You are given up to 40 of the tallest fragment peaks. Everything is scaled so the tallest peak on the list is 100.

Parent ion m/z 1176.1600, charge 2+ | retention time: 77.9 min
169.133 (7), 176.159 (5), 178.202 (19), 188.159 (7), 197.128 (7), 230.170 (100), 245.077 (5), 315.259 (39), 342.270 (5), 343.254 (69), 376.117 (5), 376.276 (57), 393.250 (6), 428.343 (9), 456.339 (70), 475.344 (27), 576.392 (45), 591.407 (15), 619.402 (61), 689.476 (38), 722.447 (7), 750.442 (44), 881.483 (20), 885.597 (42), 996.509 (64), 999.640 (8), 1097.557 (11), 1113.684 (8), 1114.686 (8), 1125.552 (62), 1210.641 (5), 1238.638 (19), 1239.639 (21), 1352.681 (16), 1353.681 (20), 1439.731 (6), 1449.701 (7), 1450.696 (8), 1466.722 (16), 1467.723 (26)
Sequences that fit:
1) (+229.16)-ILYMMDEINNPVLTVK(+229.16)	firm
Elemental formula: C101[13C]8H181N21[15N]2O29S2 | Calculated monoisotopic mass: 2350.3046 Da | Share of listed intensity explained: 95% | Bonds covered: 14 of 15 | Order not shown by the fragments: P11-V12
Fragment ions:
169.133 7 int PV-CO
176.159 5 ?
178.202 19 ?
188.159 7 ?
197.128 7 int PV
230.170 100 cleaved tag
245.077 5 int DE
315.259 39 a1
342.270 5 ?
343.254 69 b1
376.117 5 int MDE
376.276 57 y1
393.250 6 ?
428.343 9 a2
456.339 70 b2
475.344 27 y2
576.392 45 y3
591.407 15 a3
619.402 61 b3
689.476 38 y4
722.447 7 a4
750.442 44 b4
881.483 20 b5
885.597 42 y6
996.509 64 b6
999.640 8 y7
1097.557 11 a7
1113.684 8 y8
1114.686 8 y8 M+1
1125.552 62 b7
1210.641 5 a8
1238.638 19 b8
1239.639 21 b8 M+1
1352.681 16 b9
1353.681 20 b9 M+1
1439.731 6 ?
1449.701 7 b10-NH3
1450.696 8 b10-NH3 M+1
1466.722 16 b10
1467.723 26 b10 M+1

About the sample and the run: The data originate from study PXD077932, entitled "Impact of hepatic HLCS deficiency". The material is from Mus musculus. Sample details: run type: fraction series; material: liver; genotype: Hlcs floxed; time: 24 h fasted; tmt mix: eGFP-injected control and iCre-injected Hlcs liver knockout; fraction: 12. Proteins were cut into peptides with trypsin. For these measurements the instrument was Orbitrap Fusion Lumos and fragmentation was done by HCD.